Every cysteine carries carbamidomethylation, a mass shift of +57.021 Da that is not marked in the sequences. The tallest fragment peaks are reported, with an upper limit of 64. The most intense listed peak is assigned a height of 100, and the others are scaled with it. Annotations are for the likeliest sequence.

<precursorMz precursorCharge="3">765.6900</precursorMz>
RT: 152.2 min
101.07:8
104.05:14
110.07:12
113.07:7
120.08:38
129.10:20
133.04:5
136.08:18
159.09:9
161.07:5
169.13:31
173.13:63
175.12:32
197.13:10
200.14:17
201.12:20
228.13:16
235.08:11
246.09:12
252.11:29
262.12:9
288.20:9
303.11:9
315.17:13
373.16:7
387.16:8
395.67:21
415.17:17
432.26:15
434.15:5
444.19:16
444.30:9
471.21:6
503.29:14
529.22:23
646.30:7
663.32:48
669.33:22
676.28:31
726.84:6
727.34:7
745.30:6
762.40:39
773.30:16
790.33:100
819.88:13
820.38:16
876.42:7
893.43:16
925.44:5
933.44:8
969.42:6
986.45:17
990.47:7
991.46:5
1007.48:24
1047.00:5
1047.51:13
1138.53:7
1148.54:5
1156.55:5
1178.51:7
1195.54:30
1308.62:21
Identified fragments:
175.12 → y_1 +R
288.20 → y_2 +L
432.26 → y_4 +GS
503.29 → y_5 +A
663.32 → y_6 +C
762.40 → y_7 +V
893.43 → y_8 +M
1007.48 → y_9 +N
1138.53 → y_10 +M
1195.54 → y_11 +G
1308.62 → y_12 +I
727.34 → y_19^3
252.11 → b_2 +NH
415.17 → b_3 +Y
529.22 → b_4 +N
676.28 → b_5 +F
790.33 → b_6 +N
395.67 → b_6^2
444.19 → b_7^2 +P
986.45 → b_8 +V
1156.55 → b_10 +IG
646.30 → y_6-NH3
1178.51 → y_11-NH3
235.08 → b_2-NH3
773.30 → b_6-NH3
387.16 → b_6-NH3^2
969.42 → b_8-NH3
169.13 → internal PV-CO
173.13 → internal SL-CO
197.13 → internal PV
201.12 → internal SL
246.09 → internal MN
262.12 → internal NF
303.11 → internal GMN
434.15 → internal GMNM
104.05 → M immonium
110.07 → H immonium
120.08 → F immonium
133.04 → C(cam) immonium
136.08 → Y immonium
Ranked matches:
1. NHYNFNPVIGMNMVCAGSLR via the M+1 peak (probable)
PTMs: only the fixed ones
Calculated mass: 2293.0554 Da
Backbone bonds with an ion: 18 of 19
Organism: Homo sapiens

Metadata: This one is from Homo sapiens. Sample conditions: material: peripheral blood mononuclear cells; treatment: inflammatory stimulation; extract: nuclear proteins; method: Q Exactive LC-MS/MS. Enzymatic digestion was performed using trypsin. Fragmented using HCD.